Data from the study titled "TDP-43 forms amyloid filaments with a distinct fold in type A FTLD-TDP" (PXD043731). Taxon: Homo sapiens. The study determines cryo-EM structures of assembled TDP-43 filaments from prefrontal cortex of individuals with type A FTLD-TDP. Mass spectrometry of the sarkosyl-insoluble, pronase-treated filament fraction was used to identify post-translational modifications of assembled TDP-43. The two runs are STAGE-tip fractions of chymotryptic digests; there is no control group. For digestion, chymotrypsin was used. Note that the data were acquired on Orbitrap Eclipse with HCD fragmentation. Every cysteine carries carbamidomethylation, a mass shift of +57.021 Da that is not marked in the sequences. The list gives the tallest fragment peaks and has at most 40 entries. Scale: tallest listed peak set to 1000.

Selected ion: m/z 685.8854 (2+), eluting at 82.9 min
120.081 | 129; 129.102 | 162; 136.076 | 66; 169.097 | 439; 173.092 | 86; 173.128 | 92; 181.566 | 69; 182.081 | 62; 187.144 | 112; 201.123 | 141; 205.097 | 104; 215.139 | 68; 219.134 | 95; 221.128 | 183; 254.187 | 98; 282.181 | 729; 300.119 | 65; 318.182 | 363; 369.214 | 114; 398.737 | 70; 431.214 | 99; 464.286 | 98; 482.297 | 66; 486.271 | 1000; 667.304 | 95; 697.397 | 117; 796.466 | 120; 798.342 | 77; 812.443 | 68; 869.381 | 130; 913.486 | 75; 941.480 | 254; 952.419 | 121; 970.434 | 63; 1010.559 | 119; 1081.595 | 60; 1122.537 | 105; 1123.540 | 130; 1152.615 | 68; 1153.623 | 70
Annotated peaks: 219.134 y2 +SL | 697.397 b6 | 796.466 b7 +V | 398.737 b7 2+ | 1010.559 b9 +VD | 1081.595 b10 +A | 201.123 y2-H2O
Peptide matches:
- RLGEIQVVDAASL (90%)
Share of listed intensity explained: 12% | Backbone bonds with an ion: 5 of 12 | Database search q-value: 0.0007 | From protein: Cytosolic endo-beta-N-acetylglucosaminidase (ENGASE, Q8NFI3) | Location: 600-612 | Species: Homo sapiens | Observed mass: 1369.756 Da | Residues the ladder does not order: R1-Q6, V8-D9, S12-L13